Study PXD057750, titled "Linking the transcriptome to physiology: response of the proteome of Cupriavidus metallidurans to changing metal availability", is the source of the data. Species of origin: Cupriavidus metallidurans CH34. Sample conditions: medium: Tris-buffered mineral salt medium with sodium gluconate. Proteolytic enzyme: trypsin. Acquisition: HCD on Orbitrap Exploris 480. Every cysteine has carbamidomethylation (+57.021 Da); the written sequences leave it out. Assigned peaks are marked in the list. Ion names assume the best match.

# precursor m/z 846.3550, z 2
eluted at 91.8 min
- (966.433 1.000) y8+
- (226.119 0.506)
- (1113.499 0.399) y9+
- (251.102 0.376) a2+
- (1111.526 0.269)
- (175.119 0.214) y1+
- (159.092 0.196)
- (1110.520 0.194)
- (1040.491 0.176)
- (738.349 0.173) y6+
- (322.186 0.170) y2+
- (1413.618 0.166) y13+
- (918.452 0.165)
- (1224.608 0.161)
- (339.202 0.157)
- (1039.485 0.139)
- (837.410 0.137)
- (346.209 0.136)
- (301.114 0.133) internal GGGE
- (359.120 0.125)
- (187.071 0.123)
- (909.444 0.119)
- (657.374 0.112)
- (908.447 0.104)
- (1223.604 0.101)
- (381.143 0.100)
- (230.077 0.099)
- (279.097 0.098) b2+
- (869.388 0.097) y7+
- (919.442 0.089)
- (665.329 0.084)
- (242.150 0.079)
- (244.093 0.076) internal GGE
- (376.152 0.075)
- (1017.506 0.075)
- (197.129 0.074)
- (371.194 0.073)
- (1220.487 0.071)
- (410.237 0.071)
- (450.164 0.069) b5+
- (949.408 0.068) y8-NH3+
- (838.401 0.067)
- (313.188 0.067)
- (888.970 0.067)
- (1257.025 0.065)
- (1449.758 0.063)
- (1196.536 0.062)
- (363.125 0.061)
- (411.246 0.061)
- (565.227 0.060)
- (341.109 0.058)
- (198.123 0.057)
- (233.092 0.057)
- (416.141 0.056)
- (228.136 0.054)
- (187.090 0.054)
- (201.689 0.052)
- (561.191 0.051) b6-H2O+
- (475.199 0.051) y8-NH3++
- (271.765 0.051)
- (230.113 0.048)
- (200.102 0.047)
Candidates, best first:
#1 DYGGGEFPMSEAEFR [almost certain]
Modifications: none
Formula: C74H102N18O26S
Theoretical neutral mass: 1690.6933 Da
Precursor error: +1.2 ppm
Bonds covered: 8 of 14
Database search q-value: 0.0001
From protein: argininosuccinate lyase (argH, Q1LEA9)
Position in protein: 430-444
Species: Cupriavidus metallidurans
Observed mass: 1690.695 Da
Likely co-fragmented peptide: AGIPQIAMATAPEYTR, 2+, precursor 845.44. Ions: b3+ 242.150, b4+ 339.202, y5+ 665.329, y7+ 837.410, y8+ 908.447, y9+ 1039.485, y10+ 1110.520, y11+ 1223.604